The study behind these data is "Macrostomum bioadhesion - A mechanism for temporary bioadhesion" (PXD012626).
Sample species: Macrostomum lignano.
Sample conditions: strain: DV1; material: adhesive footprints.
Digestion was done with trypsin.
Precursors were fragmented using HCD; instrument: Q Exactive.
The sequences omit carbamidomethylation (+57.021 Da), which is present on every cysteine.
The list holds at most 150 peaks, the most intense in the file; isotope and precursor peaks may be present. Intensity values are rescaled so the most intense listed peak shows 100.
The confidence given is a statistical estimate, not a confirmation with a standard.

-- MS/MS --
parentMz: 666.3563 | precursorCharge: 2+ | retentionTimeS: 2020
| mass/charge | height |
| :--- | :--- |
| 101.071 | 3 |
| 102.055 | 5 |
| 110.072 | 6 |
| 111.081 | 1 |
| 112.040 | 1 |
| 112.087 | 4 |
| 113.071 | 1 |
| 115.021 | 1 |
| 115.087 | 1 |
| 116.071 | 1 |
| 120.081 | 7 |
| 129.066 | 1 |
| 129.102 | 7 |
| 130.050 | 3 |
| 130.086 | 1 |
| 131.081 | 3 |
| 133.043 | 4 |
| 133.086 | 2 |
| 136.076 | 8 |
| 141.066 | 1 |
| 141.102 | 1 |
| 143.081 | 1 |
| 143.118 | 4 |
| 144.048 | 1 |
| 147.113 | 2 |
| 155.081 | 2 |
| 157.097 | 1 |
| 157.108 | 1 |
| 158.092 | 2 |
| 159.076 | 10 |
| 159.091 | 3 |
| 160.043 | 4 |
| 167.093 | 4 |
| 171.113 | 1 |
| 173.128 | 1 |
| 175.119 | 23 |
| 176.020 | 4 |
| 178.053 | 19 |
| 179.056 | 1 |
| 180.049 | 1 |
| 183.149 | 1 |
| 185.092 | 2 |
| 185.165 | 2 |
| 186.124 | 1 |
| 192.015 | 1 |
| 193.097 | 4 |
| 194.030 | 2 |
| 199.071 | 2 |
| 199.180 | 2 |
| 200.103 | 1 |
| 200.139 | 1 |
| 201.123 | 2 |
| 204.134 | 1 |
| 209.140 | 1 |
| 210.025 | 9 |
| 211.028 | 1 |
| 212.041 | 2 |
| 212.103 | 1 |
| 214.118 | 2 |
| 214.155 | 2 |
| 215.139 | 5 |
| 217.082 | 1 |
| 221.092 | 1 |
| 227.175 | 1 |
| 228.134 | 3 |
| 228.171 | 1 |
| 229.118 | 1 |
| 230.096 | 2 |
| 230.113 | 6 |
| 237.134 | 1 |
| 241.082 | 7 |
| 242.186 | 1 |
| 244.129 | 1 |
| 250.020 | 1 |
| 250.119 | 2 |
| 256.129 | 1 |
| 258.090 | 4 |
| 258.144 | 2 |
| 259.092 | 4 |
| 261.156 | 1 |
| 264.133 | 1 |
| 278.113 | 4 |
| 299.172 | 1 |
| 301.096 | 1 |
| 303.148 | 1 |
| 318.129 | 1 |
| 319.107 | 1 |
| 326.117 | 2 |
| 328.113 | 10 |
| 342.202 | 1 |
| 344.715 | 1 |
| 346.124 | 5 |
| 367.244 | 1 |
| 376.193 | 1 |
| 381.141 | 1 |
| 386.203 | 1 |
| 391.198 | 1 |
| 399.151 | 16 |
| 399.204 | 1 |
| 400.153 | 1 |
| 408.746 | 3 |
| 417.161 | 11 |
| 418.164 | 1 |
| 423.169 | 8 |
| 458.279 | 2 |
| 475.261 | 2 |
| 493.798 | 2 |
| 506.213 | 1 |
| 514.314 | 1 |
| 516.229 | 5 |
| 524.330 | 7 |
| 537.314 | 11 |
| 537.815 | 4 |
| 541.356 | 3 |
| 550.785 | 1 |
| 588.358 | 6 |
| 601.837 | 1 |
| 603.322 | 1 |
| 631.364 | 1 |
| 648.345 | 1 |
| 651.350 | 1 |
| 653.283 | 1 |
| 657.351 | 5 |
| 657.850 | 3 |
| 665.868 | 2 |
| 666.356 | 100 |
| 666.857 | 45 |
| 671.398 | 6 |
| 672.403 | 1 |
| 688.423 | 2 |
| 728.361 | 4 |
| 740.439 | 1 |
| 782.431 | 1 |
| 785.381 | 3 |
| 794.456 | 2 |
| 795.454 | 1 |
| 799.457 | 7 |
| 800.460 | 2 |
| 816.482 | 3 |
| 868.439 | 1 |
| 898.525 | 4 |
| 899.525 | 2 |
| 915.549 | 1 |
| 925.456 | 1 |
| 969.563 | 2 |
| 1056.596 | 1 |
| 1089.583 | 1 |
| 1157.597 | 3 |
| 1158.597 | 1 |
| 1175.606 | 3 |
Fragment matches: 175.119 y1 +R, 541.356 y4 +PLR, 688.423 y5 +F, 344.715 y5++, 816.482 y6 +Q, 408.746 y6++, 915.549 y7 +V, 458.279 y7++, 493.798 y8++ +A, 537.314 y9++ +S, 601.837 y10++ +E, 130.050 b1 +(ac)-S, 346.124 b3 +ES, 417.161 b4 +A, 516.229 b5 +V, 1157.597 b10, 157.108 y1-H2O, 158.092 y1-NH3, 524.330 y4-NH3, 671.398 y5-NH3, 799.457 y6-NH3, 898.525 y7-NH3, 969.563 y8-NH3, 1056.596 y9-NH3, 241.082 b2-H2O, 328.113 b3-H2O, 399.151 b4-H2O, 102.055 a1, 318.129 a3, 657.351 p-H2O++, 666.356 p++, 131.081 int(SA-CO), 141.066 int(SA-H2O), 143.118 int(AV-CO), 159.076 int(SA), 171.113 int(AV), 199.071 int(ES-H2O), 200.139 int(VQ-CO), 217.082 int(ES), 228.134 int(VQ), 258.144 int(SAV), 299.172 int(AVQ), 367.244 int(PLR), 386.203 int(SAVQ), 514.314 int(FPLR), 101.071 immonium Q, 112.087 immonium R-NH3, 120.081 immonium F, 400.153 b4-H2O iso1, 418.164 b4 iso1, 537.815 y9++ iso1, 657.850 p-H2O++ iso1, 666.857 p++ iso1, 672.403 y5-NH3 iso1, 800.460 y6-NH3 iso1, 899.525 y7-NH3 iso1, 1158.597 b10 iso1
Proposed sequence: (ac)-SESAVQFPLRR, 99%
PTMs: acetylation on the N-terminus | Precursor mass error: -1.0 ppm | Backbone bonds with an ion: 8 of 10